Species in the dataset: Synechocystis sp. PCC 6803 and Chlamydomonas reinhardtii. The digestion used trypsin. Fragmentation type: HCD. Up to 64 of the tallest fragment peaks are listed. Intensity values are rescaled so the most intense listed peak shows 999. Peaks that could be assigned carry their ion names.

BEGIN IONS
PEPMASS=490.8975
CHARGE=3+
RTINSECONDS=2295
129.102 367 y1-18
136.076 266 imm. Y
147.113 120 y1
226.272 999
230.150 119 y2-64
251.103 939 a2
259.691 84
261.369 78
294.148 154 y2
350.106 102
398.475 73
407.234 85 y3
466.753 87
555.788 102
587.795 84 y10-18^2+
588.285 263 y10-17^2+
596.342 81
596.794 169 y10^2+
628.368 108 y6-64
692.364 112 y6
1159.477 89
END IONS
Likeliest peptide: DYQDEKADVIM[Oxidation]K (prob. 90%)
Monoisotopic mass: 1469.6708 Da | Share of listed intensity explained: 62% | Bonds covered: 5 of 11 | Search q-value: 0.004 | Protein: Uncharacterized protein (CHLRE_02g103550v5, A8I4H4) | Taxon: Chlamydomonas reinhardtii